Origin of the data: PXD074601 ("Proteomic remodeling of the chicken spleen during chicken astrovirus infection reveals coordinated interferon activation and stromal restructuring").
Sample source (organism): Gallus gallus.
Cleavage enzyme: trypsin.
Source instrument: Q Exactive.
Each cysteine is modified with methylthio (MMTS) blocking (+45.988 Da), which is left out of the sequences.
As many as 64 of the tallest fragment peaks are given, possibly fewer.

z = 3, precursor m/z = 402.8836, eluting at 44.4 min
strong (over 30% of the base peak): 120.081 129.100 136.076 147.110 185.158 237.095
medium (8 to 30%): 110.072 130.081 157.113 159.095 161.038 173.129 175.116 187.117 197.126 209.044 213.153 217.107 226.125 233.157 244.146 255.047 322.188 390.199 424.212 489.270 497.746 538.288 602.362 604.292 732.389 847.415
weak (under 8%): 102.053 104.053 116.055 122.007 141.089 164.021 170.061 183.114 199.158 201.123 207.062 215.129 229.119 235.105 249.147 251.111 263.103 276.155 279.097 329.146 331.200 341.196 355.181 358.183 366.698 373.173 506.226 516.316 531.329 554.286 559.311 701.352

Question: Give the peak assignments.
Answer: 147.110 is y1+ +K; 276.155 is y2+ +E; 390.199 is y3+ +N; 489.270 is y4+ +V; 604.292 is y5+ +D; 732.389 is y6+ +K; 366.698 is y6++; 847.415 is y7+ +D; 424.212 is y7++; 497.746 is y8++ +F; 554.286 is y9++ +L; 373.173 is y3-NH3+; 358.183 is y6-NH3++; 701.352 is b6-NH3+; 329.146 is internal-DVN; 506.226 is internal-FDKD; 120.081 is Imm-F

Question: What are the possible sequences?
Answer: VLFDKDVNEK 99%